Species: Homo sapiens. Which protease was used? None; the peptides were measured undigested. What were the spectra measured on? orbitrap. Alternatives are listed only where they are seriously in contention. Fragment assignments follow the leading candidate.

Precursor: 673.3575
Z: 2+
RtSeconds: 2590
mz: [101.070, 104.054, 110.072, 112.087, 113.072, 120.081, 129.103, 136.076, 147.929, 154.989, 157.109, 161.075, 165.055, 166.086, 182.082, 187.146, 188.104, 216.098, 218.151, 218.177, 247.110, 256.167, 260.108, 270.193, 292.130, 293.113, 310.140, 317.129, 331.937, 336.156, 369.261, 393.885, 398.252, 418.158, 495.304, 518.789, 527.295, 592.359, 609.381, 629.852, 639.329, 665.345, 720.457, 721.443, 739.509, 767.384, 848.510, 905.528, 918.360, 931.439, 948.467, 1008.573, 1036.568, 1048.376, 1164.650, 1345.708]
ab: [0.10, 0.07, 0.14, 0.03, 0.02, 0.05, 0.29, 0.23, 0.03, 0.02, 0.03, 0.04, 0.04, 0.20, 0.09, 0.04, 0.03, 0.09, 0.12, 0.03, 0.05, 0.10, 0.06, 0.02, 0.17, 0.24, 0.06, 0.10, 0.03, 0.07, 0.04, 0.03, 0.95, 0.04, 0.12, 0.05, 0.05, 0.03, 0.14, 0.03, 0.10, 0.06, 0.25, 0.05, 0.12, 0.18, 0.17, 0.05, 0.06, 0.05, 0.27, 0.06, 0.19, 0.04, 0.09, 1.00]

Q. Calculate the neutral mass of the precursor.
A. That works out to 1344.700 Da: (m/z − 1.00728) × 2.

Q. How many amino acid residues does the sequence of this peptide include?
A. The peptide has 11 residues.

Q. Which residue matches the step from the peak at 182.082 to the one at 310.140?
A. Observed 128.058, residue mass 128.059, matched to glutamine (Q).

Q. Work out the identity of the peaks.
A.
ion	m/z
prec	1345.708
b_3	398.252
y_8	948.467
b_6	720.457
y_2-NH3	293.113
Y immonium	136.076
b_9	1036.568
y_2-H2O	292.130
b_7	848.510
b_4	495.304
int QGM	317.129
Q immonium	101.070
int PPKQGM	639.329
y_1	182.082
M immonium	104.054
a_9	1008.573
int MQ	260.108
y_2	310.140
b_8	905.528
b_9(2+)	518.789
y_8-NH3	931.439
b_5	592.359
R-NH3 immonium	112.087
b_2	270.193

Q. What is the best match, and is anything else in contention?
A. RLQPPKQGMQY (confidence 0.99)

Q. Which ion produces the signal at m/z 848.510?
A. m/z 848.510 is assigned as b_7, that is, the first 7 residues (RLQPPKQ), charge 1+.

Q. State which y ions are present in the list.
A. y1, y2 and y8.

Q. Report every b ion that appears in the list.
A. b2, b3, b4, b5, b6, b7, b8 and b9.

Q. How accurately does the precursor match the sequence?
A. The calculated value is m/z 673.3559, and the resulting error is +2.4 ppm.